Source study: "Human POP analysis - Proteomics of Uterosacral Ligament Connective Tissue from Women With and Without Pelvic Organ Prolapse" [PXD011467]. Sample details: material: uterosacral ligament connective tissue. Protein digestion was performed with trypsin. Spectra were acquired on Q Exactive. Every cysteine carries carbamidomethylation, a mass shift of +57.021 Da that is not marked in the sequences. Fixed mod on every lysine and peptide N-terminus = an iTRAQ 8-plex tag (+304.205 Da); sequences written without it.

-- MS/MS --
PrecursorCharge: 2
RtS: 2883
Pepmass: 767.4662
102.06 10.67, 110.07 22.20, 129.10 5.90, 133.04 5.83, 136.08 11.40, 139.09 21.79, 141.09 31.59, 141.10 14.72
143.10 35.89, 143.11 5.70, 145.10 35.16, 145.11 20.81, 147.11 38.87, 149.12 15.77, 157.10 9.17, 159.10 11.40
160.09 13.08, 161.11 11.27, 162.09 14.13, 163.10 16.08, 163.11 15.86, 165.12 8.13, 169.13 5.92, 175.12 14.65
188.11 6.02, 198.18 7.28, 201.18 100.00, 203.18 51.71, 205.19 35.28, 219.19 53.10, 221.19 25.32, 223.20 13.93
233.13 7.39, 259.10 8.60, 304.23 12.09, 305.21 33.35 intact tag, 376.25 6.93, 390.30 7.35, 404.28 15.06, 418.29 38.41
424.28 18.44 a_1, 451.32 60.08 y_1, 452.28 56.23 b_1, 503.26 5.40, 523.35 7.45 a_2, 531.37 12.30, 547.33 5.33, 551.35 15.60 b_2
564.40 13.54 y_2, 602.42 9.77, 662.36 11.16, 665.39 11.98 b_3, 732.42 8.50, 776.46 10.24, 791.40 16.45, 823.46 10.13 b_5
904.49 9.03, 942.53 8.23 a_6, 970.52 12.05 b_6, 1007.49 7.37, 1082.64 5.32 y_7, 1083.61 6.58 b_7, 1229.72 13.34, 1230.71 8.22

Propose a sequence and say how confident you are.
{"FVNTGFIK": "confident"}

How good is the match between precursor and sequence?
The theoretical m/z is 767.4661, which gives an error of +0.1 ppm.

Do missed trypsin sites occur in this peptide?
Missed cleavages: none.

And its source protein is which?
Estradiol 17-beta-dehydrogenase 11 (HSD17B11, Q8NBQ5), residues 220 to 227.

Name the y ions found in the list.
y1, y2 and y7.